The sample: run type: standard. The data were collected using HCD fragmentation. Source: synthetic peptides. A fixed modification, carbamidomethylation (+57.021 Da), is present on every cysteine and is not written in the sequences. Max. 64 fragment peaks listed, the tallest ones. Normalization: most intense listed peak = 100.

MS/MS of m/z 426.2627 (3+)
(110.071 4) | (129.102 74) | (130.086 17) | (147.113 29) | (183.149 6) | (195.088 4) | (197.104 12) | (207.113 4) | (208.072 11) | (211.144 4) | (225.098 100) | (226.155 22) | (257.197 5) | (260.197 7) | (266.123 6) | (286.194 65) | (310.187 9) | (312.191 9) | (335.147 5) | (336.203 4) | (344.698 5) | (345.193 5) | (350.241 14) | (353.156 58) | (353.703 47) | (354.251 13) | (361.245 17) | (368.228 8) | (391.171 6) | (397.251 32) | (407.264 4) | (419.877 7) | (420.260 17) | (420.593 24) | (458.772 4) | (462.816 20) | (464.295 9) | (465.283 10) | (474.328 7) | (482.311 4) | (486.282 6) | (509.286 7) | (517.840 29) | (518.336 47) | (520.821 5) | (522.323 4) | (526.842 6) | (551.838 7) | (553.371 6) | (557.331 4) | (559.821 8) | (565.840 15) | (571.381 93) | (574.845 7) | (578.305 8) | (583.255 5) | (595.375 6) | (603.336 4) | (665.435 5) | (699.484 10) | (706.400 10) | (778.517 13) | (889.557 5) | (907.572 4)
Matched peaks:
- 147.113: y1 +K
- 260.197: y2 +L
- 361.245: y3 +T
- 474.328: y4 +I
- 571.381: y5 +P
- 286.194: y5++
- 699.484: y6 +K
- 350.241: y6++
- 462.816: y8++ +PK
- 526.842: y9++ +Q
- 595.375: y10++ +H
- 397.251: y10+++
- 225.098: b2 +SH
- 353.156: b3 +Q
- 578.305: b5 +PK
- 706.400: b6 +K
- 353.703: b6++
- 458.772: b8++ +PI
- 565.840: b10++ +TL
- 129.102: y1-H2O
- 130.086: y1-NH3
- 553.371: y5-H2O
- 517.840: y9-H2O++
- 518.336: y9-NH3++
- 335.147: b3-H2O
- 344.698: b6-H2O++
- 345.193: b6-NH3++
- 197.104: a2
- 420.260: precursor-H2O+++
- 183.149: internal PI-CO
- 211.144: internal PI
- 226.155: internal PK
- 257.197: internal KK
- 266.123: internal HQ
- 312.191: internal PIT
- 354.251: internal PKK
- 482.311: internal QPKK
- 665.435: internal PKKPIT
- 110.071: H immonium
- 420.593: precursor-H2O+++ M+1
Peptide matches:
1. SHQPKKPITLK (99%)
Formula: C58H101N17O15
Share of listed intensity explained: 85%